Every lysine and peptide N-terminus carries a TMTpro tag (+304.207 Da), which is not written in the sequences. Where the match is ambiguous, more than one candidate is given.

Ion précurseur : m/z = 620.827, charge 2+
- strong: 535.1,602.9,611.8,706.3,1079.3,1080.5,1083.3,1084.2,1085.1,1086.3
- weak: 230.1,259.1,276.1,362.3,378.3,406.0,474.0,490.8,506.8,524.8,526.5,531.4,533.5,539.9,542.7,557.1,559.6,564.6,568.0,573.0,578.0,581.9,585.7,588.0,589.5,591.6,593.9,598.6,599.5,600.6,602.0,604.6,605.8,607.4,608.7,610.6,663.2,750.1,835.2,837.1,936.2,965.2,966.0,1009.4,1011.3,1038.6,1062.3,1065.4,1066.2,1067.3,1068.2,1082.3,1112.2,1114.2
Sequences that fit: {"TEQSSQTR": "firm, 99%"}
Molecular formula: C43[13C]7H86N14[15N]2O20
Bonds covered: 7 of 7
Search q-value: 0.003
Observed mass: 1239.639 Da
Residues whose order the peaks leave open: none
Explained peaks:
* 276.1 = y2
* 406.0 = b1
* 474.0 = y4-NH3
* 535.1 = b2
* 578.0 = y5
* 611.8 = precursor-H2O²⁺
* 663.2 = b3
* 706.3 = y6
* 750.1 = b4
* 835.2 = y7
* 837.1 = b5
* 965.2 = b6
* 966.0 = b6 iso1
* 1066.2 = b7
* 1067.3 = b7 iso1

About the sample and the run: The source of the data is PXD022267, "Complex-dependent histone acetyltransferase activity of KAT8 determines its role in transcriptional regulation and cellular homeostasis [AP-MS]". Sample origin: Homo sapiens. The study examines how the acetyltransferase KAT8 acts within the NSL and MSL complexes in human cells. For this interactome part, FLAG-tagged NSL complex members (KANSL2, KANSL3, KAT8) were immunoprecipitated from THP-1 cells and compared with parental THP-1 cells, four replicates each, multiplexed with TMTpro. Sample details: strain: THP-1; material: cells, anti-FLAG immunoprecipitate; treatment: anti-FLAG pull-down; mixed bait: parental, FLAG-KANSL2, FLAG-KANSL3, FLAG-KAT8. Protease for the digest: trypsin. The instrument was Orbitrap Fusion Lumos, and the fragmentation method was CID. Fragment m/z values are accurate only to about 0.5.